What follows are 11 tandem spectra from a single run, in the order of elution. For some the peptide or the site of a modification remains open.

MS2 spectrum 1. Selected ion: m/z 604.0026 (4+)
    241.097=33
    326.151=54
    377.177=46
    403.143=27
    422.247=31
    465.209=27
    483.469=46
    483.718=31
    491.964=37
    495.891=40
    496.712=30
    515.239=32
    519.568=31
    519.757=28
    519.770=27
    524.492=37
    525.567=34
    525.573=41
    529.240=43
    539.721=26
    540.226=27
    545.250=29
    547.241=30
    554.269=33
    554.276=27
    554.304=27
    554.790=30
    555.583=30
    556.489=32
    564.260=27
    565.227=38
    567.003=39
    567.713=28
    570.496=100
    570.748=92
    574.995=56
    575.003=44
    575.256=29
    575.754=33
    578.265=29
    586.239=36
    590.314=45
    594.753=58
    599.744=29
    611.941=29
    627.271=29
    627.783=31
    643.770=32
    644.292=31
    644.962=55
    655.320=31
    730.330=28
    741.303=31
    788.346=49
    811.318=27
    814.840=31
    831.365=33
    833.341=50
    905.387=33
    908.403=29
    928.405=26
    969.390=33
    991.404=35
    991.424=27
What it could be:
1. EGES[+79.9663]PTASPHSSATDDLHHSDR | 30%
2. EGESPTAS[+79.9663]PHSSATDDLHHSDR | 30%
3. EGESPT[+79.9663]ASPHSSATDDLHHSDR | 25%
Localization is not certain.
Fragment ions under the best match:
- 326.151: y5²⁺
- 377.177: y3
- 525.567: y14³⁺
- 831.365: y15²⁺
- 644.292: y18³⁺
- 741.303: b8-H3PO4
- 611.941: y17³⁺
- 627.271: y11²⁺
- 599.744: precursor-NH3⁴⁺
- 908.403: y17-H2O²⁺

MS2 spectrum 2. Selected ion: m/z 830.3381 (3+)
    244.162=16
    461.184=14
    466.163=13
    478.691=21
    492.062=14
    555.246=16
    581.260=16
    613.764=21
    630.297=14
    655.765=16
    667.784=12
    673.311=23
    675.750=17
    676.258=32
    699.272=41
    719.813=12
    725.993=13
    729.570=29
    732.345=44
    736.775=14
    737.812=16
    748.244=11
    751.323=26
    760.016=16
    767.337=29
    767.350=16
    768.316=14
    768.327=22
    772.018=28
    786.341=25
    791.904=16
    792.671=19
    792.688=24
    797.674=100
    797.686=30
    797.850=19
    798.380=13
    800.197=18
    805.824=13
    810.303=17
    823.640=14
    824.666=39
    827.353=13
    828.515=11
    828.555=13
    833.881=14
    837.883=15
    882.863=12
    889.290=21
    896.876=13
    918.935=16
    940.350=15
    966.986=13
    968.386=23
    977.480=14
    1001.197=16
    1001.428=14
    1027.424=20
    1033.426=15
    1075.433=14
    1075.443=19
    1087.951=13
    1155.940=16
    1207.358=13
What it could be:
1. [-17.0265]-QESC[+57.0215]S[+79.9663]PHHPQVLAQQGSGSS[+79.9663]PK | 40%
2. [-17.0265]-QESC[+57.0215]S[+79.9663]PHHPQVLAQQGSGS[+79.9663]SPK | 10%
3. [-17.0265]-QESC[+57.0215]S[+79.9663]PHHPQVLAQQGS[+79.9663]GSSPK | 10%
Localization is not certain.
Fragment ions under the best match:
- 797.674: precursor-H3PO4³⁺
- 732.345: y14²⁺
- 699.272: y7
- 824.666: precursor-NH3³⁺
- 675.750: b11²⁺
- 810.303: y8-NH3
- 244.162: y2
- 1001.428: y18²⁺

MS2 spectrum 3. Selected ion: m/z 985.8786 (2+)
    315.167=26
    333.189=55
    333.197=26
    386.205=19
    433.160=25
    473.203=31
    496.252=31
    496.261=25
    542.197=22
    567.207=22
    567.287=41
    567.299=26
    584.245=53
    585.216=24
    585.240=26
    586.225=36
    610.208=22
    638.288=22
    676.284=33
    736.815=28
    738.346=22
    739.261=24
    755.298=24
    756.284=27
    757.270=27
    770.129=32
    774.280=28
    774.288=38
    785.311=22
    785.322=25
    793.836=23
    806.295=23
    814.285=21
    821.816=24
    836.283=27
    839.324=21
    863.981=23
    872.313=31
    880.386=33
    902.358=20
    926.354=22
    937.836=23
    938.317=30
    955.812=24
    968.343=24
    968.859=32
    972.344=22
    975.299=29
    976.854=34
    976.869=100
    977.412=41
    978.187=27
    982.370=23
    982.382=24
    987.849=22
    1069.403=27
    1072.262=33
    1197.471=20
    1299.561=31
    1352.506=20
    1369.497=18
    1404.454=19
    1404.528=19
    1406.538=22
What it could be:
1. QTGGEEGDGASGY[+79.9663]DAYWK | 90%
Fragment ions:
- 976.869: precursor-H2O²⁺
- 333.189: y2
- 567.287: y4
- 774.288: b8
- 473.203: b5
- 496.252: y3
- 756.284: b8-H2O
- 1069.403: y8
- 757.270: b8-NH3
- 585.216: b6-NH3
- 982.370: y7
- 972.344: b11-NH3
- 814.285: b9-NH3
- 1197.471: y10
- 902.358: b10
- 1352.506: y12-NH3
- 1404.454: b14
- 1369.497: y12

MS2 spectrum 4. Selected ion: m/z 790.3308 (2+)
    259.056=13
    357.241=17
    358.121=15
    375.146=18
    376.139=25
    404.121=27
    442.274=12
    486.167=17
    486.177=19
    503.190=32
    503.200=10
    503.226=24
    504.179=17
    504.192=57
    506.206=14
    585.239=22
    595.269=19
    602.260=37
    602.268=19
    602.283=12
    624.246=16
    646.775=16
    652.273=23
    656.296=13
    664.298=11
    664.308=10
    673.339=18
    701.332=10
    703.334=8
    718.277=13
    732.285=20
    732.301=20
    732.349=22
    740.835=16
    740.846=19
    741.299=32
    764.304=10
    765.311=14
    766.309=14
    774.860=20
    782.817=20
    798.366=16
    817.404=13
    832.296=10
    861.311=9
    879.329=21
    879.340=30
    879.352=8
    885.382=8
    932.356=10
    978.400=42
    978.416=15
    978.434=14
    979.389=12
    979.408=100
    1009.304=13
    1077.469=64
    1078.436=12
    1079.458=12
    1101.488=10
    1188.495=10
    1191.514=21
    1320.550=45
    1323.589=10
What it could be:
1. VC[+57.0215]NEVVDTC[+57.0215]LY[+79.9663]K | 99%
Fragment ions:
- 1077.469: y8
- 1320.550: y10
- 978.400: y7
- 602.260: b5
- 503.190: b4
- 404.121: internal C[+57.0215]NE
- 503.226: y3
- 652.273: y10-NH3²⁺
- 585.239: b5-NH3
- 879.329: y6
- 732.285: y11-NH3²⁺
- 486.167: b4-NH3
- 701.332: b6
- 1188.495: y9-H2O
- 764.304: y5

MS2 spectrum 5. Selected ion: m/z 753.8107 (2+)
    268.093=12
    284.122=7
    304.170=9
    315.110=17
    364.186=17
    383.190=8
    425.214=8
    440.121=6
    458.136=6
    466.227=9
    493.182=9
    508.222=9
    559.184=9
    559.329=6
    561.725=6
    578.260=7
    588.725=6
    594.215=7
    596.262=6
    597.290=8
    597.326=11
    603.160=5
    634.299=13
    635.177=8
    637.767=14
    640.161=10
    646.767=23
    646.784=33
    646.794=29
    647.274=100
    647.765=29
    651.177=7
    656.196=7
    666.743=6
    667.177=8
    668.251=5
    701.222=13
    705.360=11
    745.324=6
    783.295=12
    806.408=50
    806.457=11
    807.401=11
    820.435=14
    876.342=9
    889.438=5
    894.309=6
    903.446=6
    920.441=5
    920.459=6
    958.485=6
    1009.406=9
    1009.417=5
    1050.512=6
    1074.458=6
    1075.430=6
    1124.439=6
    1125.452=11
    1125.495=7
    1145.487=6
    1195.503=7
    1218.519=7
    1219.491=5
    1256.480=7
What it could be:
1. Y[+79.9663]VDENPLYEER | 90%
Fragment ions:
- 806.408: y6
- 315.110: a2
- 701.222: b5
- 578.260: y4-H2O
- 596.262: y4
- 458.136: b3
- 440.121: b3-H2O
- 920.441: y7

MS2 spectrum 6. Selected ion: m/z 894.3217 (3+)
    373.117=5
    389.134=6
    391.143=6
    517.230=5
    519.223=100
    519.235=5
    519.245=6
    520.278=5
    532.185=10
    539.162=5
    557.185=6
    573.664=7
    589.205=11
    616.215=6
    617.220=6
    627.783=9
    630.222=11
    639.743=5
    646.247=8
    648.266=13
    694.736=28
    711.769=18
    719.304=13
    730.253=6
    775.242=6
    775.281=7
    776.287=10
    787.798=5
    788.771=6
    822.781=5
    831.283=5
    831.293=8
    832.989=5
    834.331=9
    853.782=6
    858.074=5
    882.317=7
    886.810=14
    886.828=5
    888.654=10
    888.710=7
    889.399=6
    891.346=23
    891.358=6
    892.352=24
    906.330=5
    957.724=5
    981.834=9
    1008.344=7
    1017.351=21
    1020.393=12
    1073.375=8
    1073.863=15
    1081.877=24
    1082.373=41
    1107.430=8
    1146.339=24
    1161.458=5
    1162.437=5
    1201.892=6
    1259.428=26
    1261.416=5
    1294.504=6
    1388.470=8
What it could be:
1. DHFY[+79.9663]SDDDAIEADSEGDAEPC[+57.0215]DK | 98%
Fragment ions:
- 519.223: y4
- 1082.373: b19²⁺ M+1
- 694.736: b11²⁺
- 1259.428: b10
- 1146.339: b9
- 892.352: y8 M+1
- 1081.877: b19²⁺
- 891.346: y8
- 1017.351: b18²⁺
- 711.769: y13²⁺
- 886.810: b15-H2O²⁺
- 719.304: y6
- 648.266: y5
- 1020.393: y9
- 630.222: b10²⁺
- 888.654: precursor-NH3³⁺
- 834.331: y7
- 981.834: b17²⁺
- 1107.430: y10
- 1388.470: b11
- 1008.344: b18-H2O²⁺
- 730.253: b12²⁺
- 373.117: internal PC[+57.0215]D
- 831.283: b14²⁺

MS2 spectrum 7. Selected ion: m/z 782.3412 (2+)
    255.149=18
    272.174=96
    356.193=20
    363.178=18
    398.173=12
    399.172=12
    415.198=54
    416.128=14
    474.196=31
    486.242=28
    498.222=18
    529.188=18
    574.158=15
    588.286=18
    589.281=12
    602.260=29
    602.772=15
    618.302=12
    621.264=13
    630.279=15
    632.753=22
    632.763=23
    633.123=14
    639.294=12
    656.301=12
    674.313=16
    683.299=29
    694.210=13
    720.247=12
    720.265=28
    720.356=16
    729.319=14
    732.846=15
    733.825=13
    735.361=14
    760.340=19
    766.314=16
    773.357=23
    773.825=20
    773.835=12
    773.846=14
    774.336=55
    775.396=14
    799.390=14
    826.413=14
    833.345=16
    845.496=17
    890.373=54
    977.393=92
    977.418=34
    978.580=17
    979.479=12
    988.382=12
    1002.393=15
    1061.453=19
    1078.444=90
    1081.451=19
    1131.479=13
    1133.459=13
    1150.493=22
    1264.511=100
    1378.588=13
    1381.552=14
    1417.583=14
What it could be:
1. WIDATSGIY[+79.9663]NSEK | 98%
Fragment ions:
- 1264.511: y11
- 272.174: a2
- 977.393: y8
- 1078.444: y9
- 890.373: y7
- 415.198: b3
- 720.265: y5
- 486.242: b4
- 632.763: y11²⁺
- 773.825: precursor-NH3²⁺
- 833.345: y6
- 674.313: b6
- 574.158: internal Y[+79.9663]NSE
- 826.413: b8-H2O
- 1417.583: b12
- 1131.479: y10-H2O
- 656.301: b6-H2O

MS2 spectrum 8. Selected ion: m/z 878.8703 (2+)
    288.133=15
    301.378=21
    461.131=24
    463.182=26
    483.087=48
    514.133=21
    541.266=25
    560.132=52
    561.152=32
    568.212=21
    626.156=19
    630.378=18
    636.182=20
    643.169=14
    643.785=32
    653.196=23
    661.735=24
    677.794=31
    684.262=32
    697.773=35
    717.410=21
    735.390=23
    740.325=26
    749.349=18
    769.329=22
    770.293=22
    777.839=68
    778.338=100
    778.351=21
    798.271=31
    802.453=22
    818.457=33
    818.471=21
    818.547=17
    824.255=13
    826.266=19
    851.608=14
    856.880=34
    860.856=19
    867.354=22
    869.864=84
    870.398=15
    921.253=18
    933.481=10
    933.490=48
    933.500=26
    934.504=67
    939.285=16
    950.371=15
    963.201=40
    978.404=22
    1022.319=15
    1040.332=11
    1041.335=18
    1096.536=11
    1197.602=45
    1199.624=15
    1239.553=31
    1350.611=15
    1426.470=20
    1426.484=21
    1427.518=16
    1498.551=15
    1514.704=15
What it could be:
1. SDGGY[+79.9663]TYDTSDLAAIK | 99%
Fragment ions:
- 778.338: y14²⁺ M+1
- 869.864: precursor-H2O²⁺
- 777.839: y14²⁺
- 560.132: b5
- 933.490: y9
- 1197.602: y11
- 818.457: y8
- 740.325: y13-H2O²⁺
- 769.329: y14-NH3²⁺
- 1426.484: b13
- 717.410: y7
- 630.378: y6
- 921.253: b8-H2O
- 939.285: b8
- 1022.319: b9-H2O
- 643.169: b6-H2O
- 824.255: b7
- 1040.332: b9
- 1096.536: y10

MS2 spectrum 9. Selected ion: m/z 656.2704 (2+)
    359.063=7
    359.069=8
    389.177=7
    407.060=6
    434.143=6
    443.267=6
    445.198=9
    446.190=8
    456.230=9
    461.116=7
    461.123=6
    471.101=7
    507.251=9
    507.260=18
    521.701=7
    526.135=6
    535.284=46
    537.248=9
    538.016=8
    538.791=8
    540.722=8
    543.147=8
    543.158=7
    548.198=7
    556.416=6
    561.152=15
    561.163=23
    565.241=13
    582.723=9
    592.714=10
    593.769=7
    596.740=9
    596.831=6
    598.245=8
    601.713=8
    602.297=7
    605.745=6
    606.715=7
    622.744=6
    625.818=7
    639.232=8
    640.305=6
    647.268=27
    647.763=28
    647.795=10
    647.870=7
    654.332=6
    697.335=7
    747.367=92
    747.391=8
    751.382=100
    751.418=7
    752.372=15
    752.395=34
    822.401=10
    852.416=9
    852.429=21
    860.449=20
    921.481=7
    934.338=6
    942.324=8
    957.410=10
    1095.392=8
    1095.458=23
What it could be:
1. TDY[+79.9663]TPFSC[+57.0215]LK | 99%
Fragment ions:
- 751.382: y6
- 647.763: precursor-NH3²⁺
- 647.268: precursor-H2O²⁺
- 1095.458: y8
- 561.163: b4
- 852.429: y7
- 507.260: y4
- 596.740: y9-H2O²⁺
- 543.147: b4-H2O
- 605.745: y9²⁺
- 654.332: y5

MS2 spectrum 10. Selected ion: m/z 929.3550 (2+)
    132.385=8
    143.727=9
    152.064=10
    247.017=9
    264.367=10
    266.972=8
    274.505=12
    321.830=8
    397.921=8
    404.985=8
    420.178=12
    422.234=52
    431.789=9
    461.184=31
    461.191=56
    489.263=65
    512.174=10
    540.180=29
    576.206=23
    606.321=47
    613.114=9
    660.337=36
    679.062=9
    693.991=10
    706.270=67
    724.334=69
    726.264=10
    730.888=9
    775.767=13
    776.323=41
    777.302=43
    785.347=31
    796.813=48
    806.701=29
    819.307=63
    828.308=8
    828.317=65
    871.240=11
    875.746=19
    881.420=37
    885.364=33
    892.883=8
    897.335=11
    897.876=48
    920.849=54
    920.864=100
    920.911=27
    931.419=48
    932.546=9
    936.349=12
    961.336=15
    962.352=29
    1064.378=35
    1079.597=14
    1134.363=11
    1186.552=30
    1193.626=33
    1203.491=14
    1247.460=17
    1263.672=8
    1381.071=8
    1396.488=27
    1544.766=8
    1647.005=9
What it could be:
1. TTGFGM[+15.9949]IY[+79.9663]DSLDY[+79.9663]AK | 99%
Fragment ions:
- 724.334: b7
- 819.307: y13-H2O²⁺
- 920.849: precursor-NH3²⁺
- 776.323: y6
- 660.337: b7-CH4SO
- 1064.378: b9-H2O
- 461.184: y3
- 576.206: y4
- 1247.460: y9
- 726.264: y11²⁺
- 828.308: y13²⁺

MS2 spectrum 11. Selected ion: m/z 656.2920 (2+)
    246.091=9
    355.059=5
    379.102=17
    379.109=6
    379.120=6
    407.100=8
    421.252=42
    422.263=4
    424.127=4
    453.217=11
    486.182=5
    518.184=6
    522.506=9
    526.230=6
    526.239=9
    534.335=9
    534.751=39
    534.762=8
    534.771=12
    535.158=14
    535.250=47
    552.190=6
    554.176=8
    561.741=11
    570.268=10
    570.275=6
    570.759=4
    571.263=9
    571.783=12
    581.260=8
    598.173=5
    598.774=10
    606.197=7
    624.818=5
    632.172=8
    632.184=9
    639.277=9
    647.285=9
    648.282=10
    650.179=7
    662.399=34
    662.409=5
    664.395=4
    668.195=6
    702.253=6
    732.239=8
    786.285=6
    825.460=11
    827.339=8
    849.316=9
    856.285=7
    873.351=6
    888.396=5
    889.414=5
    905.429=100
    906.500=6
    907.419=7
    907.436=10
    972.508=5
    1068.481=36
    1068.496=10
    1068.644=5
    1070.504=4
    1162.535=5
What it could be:
1. DGAYY[+79.9663]QLFVR | 99%
Fragment ions:
- 905.429: y6
- 421.252: y3
- 534.751: y7²⁺
- 662.399: y5
- 379.102: internal YY[+79.9663]-CO
- 535.158: internal YY[+79.9663]Q
- 453.217: y6²⁺
- 598.774: y9²⁺
- 570.268: y8²⁺
- 1068.496: y7
- 526.239: y7-NH3²⁺
- 647.285: precursor-H2O²⁺
- 534.335: y4
- 632.172: b5-H2O
- 407.100: internal YY[+79.9663]
- 606.197: internal AYY[+79.9663]Q
- 650.179: b5
- 888.396: y6-NH3

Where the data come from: Origin (species): Homo sapiens. Recorded for this sample: strain: HEK293T; material: cell lysate; extract: TiO2 phosphopeptide enrichment. Digestion was done with trypsin.